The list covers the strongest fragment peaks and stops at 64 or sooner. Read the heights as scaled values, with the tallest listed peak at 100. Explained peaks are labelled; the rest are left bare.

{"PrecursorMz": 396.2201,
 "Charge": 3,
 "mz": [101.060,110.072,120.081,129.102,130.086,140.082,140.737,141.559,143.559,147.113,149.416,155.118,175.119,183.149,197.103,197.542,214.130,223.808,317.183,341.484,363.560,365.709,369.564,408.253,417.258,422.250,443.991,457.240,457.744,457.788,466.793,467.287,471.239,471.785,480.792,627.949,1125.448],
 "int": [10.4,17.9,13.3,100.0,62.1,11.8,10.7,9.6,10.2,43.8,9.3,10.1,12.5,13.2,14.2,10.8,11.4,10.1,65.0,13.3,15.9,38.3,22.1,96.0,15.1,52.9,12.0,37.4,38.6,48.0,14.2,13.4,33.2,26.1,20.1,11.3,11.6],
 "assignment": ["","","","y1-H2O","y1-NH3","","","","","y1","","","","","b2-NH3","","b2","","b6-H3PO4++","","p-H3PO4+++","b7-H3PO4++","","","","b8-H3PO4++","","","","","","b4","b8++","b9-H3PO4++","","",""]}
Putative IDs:
#1 GRPRPS(ph)PLVK (prob. 99%)
Elemental formula: C49H88N17O15P | Order taken from the database: G1-R2, P3-R4, P5-L8

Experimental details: Organism of origin: Homo sapiens. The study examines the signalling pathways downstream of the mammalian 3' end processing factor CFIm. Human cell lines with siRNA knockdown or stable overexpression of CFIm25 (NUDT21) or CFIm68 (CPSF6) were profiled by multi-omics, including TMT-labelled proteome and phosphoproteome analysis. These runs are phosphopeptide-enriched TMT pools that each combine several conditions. Sample conditions: material: cultured cells (cell line). Spectra from Q Exactive HF.